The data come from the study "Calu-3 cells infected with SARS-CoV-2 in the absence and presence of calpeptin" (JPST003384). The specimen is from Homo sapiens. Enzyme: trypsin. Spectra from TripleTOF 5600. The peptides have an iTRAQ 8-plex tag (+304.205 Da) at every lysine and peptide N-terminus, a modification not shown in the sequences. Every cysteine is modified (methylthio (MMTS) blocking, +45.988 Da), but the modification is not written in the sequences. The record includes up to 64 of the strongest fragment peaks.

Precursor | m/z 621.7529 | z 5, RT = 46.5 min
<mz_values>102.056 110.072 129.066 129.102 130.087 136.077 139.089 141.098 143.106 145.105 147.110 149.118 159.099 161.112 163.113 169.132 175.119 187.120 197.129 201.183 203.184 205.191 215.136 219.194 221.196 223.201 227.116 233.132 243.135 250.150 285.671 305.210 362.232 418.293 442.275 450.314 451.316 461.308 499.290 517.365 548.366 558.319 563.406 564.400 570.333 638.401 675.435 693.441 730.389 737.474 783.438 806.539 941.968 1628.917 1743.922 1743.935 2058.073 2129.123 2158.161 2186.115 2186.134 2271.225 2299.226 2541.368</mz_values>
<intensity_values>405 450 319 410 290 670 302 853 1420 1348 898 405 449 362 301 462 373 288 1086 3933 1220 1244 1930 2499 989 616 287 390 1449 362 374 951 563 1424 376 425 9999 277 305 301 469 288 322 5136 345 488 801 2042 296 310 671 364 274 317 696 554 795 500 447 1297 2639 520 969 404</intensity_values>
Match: IVSRPEELREDDVGTGAGLLEIK
Reliability: 0.99
PTMs: only the fixed ones
Molecular formula: C121[13C]14H230N36[15N]2O44
Monoisotopic mass: 3103.7339 Da
Intensity explained: 49%
Backbone bonds with an ion: 12 of 22
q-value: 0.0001
Assigned peaks:
m/z 102.056: imm E
m/z 129.066: internal GA
m/z 243.135: internal EL
m/z 305.210: whole tag
m/z 418.293: b1
m/z 451.316: y1
m/z 517.365: b2
m/z 558.319: b7²⁺
m/z 564.400: y2
m/z 675.435: y3-H2O
m/z 693.441: y3
m/z 806.539: y4
m/z 1628.917: b11
m/z 1743.922: b12
m/z 2058.073: b16
m/z 2129.123: b17
m/z 2186.134: b18
m/z 2271.225: a19
m/z 2299.226: b19
m/z 2541.368: b21